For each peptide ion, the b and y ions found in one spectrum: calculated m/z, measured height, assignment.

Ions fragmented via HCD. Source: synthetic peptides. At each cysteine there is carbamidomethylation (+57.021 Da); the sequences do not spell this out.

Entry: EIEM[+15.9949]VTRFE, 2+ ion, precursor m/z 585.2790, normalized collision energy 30
148.060 110 y1
243.134 270 b2
295.129 240 y2
326.177 130 y5 2+
372.177 60 b3
451.230 360 y3
464.216 90 y7 2+
552.278 999 y4
651.346 749 y5
798.381 420 y6
875.429 110 b7
927.424 639 y7

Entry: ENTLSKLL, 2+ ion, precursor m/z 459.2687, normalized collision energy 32
132.102 569 y1
244.093 220 b2
245.186 250 y2
287.202 30 y5 2+
345.140 130 b3
373.281 300 y3
460.313 999 y4
573.397 260 y5
673.352 20 b6
674.445 210 y6
786.436 50 b7
788.488 30 y7

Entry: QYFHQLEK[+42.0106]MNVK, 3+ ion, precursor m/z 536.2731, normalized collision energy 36
147.113 999 y1
246.181 569 y2
331.189 50 y5 2+
360.224 380 y3
491.265 539 y4
576.257 370 b4
584.811 210 y9 2+
661.370 589 y5
790.413 390 y6
903.497 300 y7
946.442 150 b7
1031.555 240 y8

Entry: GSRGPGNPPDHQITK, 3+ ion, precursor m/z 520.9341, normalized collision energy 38
147.113 160 y1
248.160 130 y2
301.162 110 b3
313.654 30 b7 2+
313.685 20 y5 2+
358.183 80 b4
361.245 20 y3
362.180 40 b8 2+
419.725 80 y7 2+
468.251 180 y8 2+
489.303 60 y4
512.258 230 b6
536.750 130 b11 2+
600.779 120 b12 2+
626.300 999 b7
723.353 10 b8
741.389 60 y6
820.406 60 b9
838.442 300 y7
1072.492 30 b11

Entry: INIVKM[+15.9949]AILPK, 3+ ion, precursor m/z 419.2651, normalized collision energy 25
147.113 40 y1
228.134 370 b2
244.166 440 y2
341.218 40 b3
344.707 20 y6 2+
357.250 160 y3
408.754 200 y7 2+
458.288 330 y8 2+
470.334 30 y4
514.830 549 y9 2+
541.371 80 y5
571.852 999 y10 2+
688.406 110 y6
786.454 60 b7
816.501 160 y7
899.538 90 b8
915.570 80 y8

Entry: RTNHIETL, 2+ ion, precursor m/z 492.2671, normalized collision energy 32
132.102 140 y1
233.150 200 y2
255.133 320 b4 2+
311.675 240 b5 2+
362.192 80 y3
372.199 90 b3
376.196 569 b6 2+
426.720 150 b7 2+
509.258 999 b4
622.342 230 b5
751.385 180 b6
852.432 20 b7

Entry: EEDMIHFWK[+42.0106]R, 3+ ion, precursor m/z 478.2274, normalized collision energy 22
175.119 10 y1
259.092 20 b2
339.690 20 y4 2+
345.224 30 y2
408.219 390 y5 2+
464.761 839 y6 2+
530.281 400 y7 2+
531.304 90 y3
587.795 999 y8 2+
652.316 50 y9 2+
678.372 110 y4
815.431 20 y5

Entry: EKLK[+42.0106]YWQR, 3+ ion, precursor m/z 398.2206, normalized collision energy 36
175.119 659 y1
258.145 60 b2
303.178 949 y2
371.229 80 b3
489.257 999 y3
541.334 60 b4
652.320 400 y4
822.426 60 y5
935.510 30 y6

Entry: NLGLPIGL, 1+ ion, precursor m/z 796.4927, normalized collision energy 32
189.123 30 y2
228.134 450 b2
285.156 509 b3
302.207 60 y3
398.240 80 b4
399.260 999 y4
495.293 60 b5
512.344 40 y5

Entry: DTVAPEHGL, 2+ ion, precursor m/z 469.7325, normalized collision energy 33
132.102 50 y1
189.123 30 y2
217.082 480 b2
276.642 220 y5 2+
312.161 30 y6 2+
316.150 140 b3
326.182 829 y3
387.187 30 b4
455.225 90 y4
552.278 999 y5
623.315 869 y6
722.383 230 y7